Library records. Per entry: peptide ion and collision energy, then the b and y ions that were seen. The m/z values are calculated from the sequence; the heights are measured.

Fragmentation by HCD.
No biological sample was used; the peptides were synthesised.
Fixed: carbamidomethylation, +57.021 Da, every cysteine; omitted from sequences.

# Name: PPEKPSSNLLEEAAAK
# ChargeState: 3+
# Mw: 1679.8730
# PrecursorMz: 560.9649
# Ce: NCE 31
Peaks
  mz:147.113 int:18 (y1)
  mz:195.113 int:3 (b2)
  mz:218.150 int:20 (y2)
  mz:289.187 int:12 (y3)
  mz:324.155 int:5 (b3)
  mz:360.224 int:18 (y4)
  mz:362.187 int:5 (b7 2+)
  mz:366.200 int:6 (y7 2+)
  mz:419.209 int:11 (b8 2+)
  mz:452.250 int:11 (b4)
  mz:475.751 int:32 (b9 2+)
  mz:489.267 int:28 (y5)
  mz:523.280 int:3 (y10 2+)
  mz:532.293 int:9 (b10 2+)
  mz:596.814 int:6 (b11 2+)
  mz:615.322 int:6 (y12 2+)
  mz:618.309 int:100 (y6)
  mz:636.335 int:5 (b6)
  mz:661.335 int:12 (b12 2+)
  mz:679.370 int:17 (y13 2+)
  mz:696.854 int:9 (b13 2+)
  mz:723.367 int:6 (b7)
  mz:731.393 int:94 (y7)
  mz:743.891 int:5 (y14 2+)
  mz:792.417 int:68 (y15 2+)
  mz:837.410 int:14 (b8)
  mz:844.477 int:20 (y8)
  mz:950.494 int:12 (b9)
  mz:958.520 int:5 (y9)
  mz:1045.552 int:3 (y10)
  mz:1132.584 int:3 (y11)
  mz:1229.637 int:25 (y12)

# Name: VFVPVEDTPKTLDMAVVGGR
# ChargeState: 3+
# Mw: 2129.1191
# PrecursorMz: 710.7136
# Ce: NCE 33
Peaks
  mz:175.119 int:10 (y1)
  mz:247.144 int:100 (b2)
  mz:289.162 int:10 (y3)
  mz:346.213 int:6 (b3)
  mz:388.230 int:15 (y4)
  mz:487.299 int:11 (y5)
  mz:558.336 int:13 (y6)
  mz:573.819 int:2 (y11 2+)
  mz:622.345 int:15 (y12 2+)
  mz:672.869 int:9 (y13 2+)
  mz:689.376 int:27 (y7)
  mz:721.382 int:4 (b13 2+)
  mz:730.382 int:7 (y14 2+)
  mz:786.403 int:9 (b7)
  mz:786.903 int:1 (b14 2+)
  mz:794.904 int:25 (y15 2+)
  mz:804.403 int:16 (y8)
  mz:844.438 int:19 (y16 2+)
  mz:892.964 int:98 (y17 2+)
  mz:917.487 int:13 (y9)
  mz:942.498 int:22 (y18 2+)
  mz:1016.033 int:2 (y19 2+)
  mz:1018.535 int:19 (y10)
  mz:1146.630 int:5 (y11)
  mz:1243.683 int:38 (y12)
  mz:1344.730 int:4 (y13)
  mz:1459.757 int:4 (y14)
  mz:1588.800 int:2 (y15)

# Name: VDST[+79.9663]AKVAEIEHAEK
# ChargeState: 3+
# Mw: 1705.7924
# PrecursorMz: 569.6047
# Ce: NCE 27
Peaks
  mz:147.113 int:14 (y1)
  mz:215.103 int:37 (b2)
  mz:242.629 int:3 (y4 2+)
  mz:276.155 int:8 (y2)
  mz:302.135 int:5 (b3)
  mz:347.193 int:5 (y3)
  mz:363.693 int:12 (y6 2+)
  mz:484.251 int:15 (y4)
  mz:491.218 int:5 (b9 2+)
  mz:577.314 int:12 (y10 2+)
  mz:612.833 int:10 (y11 2+)
  mz:613.294 int:25 (y5)
  mz:726.378 int:15 (y6)
  mz:746.856 int:50 (y13 2+)
  mz:780.851 int:16 (b14 2+)
  mz:781.349 int:15 (b7)
  mz:804.369 int:100 (y14 2+)
  mz:855.421 int:14 (y7)
  mz:926.458 int:19 (y8)
  mz:981.429 int:10 (b9)
  mz:1025.526 int:11 (y9)

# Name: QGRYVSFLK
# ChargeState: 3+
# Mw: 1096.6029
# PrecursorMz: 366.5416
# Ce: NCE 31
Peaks
  mz:147.113 int:100 (y1)
  mz:260.197 int:81 (y2)
  mz:342.188 int:5 (b3)
  mz:407.265 int:23 (y3)
  mz:485.279 int:11 (y8 2+)
  mz:494.297 int:66 (y4)
  mz:505.252 int:5 (b4)
  mz:593.366 int:3 (y5)
  mz:604.320 int:3 (b5)
  mz:691.352 int:6 (b6)
  mz:838.421 int:5 (b7)

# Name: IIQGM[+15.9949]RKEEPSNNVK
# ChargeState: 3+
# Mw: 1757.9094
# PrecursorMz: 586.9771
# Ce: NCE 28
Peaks
  mz:147.113 int:5 (y1)
  mz:227.175 int:20 (b2)
  mz:486.768 int:5 (b8 2+)
  mz:551.290 int:15 (b9 2+)
  mz:658.352 int:15 (y6)
  mz:702.849 int:35 (y12 2+)
  mz:757.375 int:15 (b13 2+)
  mz:766.878 int:100 (y13 2+)
  mz:806.909 int:5 (b14 2+)
  mz:823.420 int:15 (y14 2+)

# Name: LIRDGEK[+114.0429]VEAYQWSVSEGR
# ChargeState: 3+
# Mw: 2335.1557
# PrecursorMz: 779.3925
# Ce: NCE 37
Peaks
  mz:116.574 int:1 (y2 2+)
  mz:175.119 int:19 (y1)
  mz:181.095 int:10 (y3 2+)
  mz:227.175 int:6 (b2)
  mz:232.140 int:34 (y2)
  mz:361.183 int:6 (y3)
  mz:383.277 int:8 (b3)
  mz:448.215 int:29 (y4)
  mz:463.756 int:8 (b7 2+)
  mz:498.303 int:11 (b4)
  mz:513.291 int:3 (b8 2+)
  mz:547.283 int:25 (y5)
  mz:555.325 int:5 (b5)
  mz:634.315 int:91 (y6)
  mz:684.367 int:51 (b6)
  mz:820.395 int:100 (y7)
  mz:926.505 int:22 (b7)
  mz:948.453 int:47 (y8)
  mz:1025.574 int:8 (b8)
  mz:1111.517 int:25 (y9)
  mz:1154.616 int:20 (b9)
  mz:1182.554 int:19 (y10)
  mz:1225.654 int:8 (b10)
  mz:1311.596 int:13 (y11)
  mz:1388.717 int:4 (b11)
  mz:1410.665 int:3 (y12)

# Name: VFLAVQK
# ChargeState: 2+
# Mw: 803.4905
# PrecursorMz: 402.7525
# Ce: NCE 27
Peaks
  mz:147.113 int:4 (y1)
  mz:247.144 int:33 (b2)
  mz:275.171 int:19 (y2)
  mz:279.684 int:1 (y5 2+)
  mz:353.218 int:3 (y6 2+)
  mz:360.228 int:4 (b3)
  mz:374.240 int:14 (y3)
  mz:431.265 int:3 (b4)
  mz:445.277 int:30 (y4)
  mz:558.361 int:100 (y5)
  mz:705.429 int:47 (y6)

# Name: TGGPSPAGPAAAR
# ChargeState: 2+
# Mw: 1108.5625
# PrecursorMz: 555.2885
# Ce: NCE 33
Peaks
  mz:159.076 int:4 (b2)
  mz:175.119 int:3 (y1)
  mz:216.098 int:6 (b3)
  mz:246.156 int:3 (y2)
  mz:313.151 int:2 (b4)
  mz:317.193 int:2 (y3)
  mz:355.701 int:57 (y8 2+)
  mz:399.217 int:5 (y9 2+)
  mz:400.183 int:7 (b5)
  mz:447.743 int:16 (y10 2+)
  mz:476.254 int:8 (y11 2+)
  mz:485.283 int:12 (y5)
  mz:504.765 int:3 (y12 2+)
  mz:542.305 int:28 (y6)
  mz:568.273 int:2 (b7)
  mz:613.342 int:14 (y7)
  mz:710.394 int:100 (y8)
  mz:797.426 int:18 (y9)
  mz:894.479 int:6 (y10)
  mz:951.501 int:3 (y11)